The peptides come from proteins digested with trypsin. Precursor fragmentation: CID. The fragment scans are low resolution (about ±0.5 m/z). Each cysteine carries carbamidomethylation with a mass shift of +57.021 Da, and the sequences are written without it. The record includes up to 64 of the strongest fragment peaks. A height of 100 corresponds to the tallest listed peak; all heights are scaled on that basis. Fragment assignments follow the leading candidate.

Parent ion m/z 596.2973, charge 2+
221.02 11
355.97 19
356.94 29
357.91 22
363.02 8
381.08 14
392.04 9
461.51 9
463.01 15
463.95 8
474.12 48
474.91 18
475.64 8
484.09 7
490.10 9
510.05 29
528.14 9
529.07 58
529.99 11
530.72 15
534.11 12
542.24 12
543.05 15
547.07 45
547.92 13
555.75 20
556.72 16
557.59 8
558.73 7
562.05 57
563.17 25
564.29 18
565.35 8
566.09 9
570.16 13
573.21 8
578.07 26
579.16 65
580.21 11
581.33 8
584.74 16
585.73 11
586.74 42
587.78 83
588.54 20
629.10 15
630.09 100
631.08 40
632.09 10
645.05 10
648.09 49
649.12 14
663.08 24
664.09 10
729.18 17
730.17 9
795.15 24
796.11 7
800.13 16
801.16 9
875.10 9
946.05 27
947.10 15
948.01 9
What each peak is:
- y4, 529.07
- y5 +T, 630.09
- y6 +V, 729.18
- y7 +A, 800.13
- y8^2 +M(ox), 474.12
- y9^2 +I, 530.72
- b3 +MIM(ox), 392.04
- b4 +A, 463.01
- b5 +V, 562.05
- b6 +T, 663.08
- b6-H2O, 645.05
- a5, 534.11
- y4+i, 529.99
- b5+i, 563.17
- y5+i, 631.08
- b6+i, 664.09
- y6+i, 730.17
- y7+i, 801.16
Leading candidate: MIM(ox)AVTPEQR
Match probability: 99%
Competing matches: none
Mass error: +1.1 ppm; Share of listed intensity explained: 36%; Cleavages seen: 6 of 9; Precursor neutral mass: 1190.580 Da